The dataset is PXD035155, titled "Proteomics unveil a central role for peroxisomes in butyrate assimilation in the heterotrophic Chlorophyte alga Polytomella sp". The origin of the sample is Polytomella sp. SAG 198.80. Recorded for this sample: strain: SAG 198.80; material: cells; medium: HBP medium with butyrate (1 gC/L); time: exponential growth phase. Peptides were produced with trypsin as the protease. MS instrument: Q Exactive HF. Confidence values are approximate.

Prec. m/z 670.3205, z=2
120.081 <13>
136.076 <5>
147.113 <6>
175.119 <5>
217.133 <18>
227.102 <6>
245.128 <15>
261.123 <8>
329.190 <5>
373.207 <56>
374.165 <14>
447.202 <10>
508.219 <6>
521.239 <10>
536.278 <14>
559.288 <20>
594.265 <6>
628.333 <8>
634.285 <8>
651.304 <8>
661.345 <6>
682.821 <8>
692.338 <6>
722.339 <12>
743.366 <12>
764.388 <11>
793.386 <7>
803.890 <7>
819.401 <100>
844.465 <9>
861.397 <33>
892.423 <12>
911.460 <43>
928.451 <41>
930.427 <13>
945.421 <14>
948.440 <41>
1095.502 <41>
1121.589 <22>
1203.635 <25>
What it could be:
1) FPFEPYWPEK (near certain, 99%)
PTMs: none; Share of listed intensity explained: 53%; Bonds covered: 6 of 9; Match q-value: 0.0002; Protein: NAD-dependent epimerase/dehydratase domain-containing protein (PPAR00522_LOCUS17424, A0A7S0VEM3); Location: 23-32; Measured neutral mass: 1338.626 Da; Stretches of unproven order: F1-P2, P5-Y6, P8-E9
Peak assignments:
* 120.081 = immonium F
* 136.076 = immonium Y
* 147.113 = y1
* 217.133 = a2
* 227.102 = EP internal
* 245.128 = b2
* 261.123 = PY internal
* 373.207 = y3
* 447.202 = PYW internal
* 521.239 = b4
* 559.288 = y4
* 634.285 = PFEPY internal
* 819.401 = y6
* 930.427 = y7-H2O
* 948.440 = y7
* 1095.502 = y8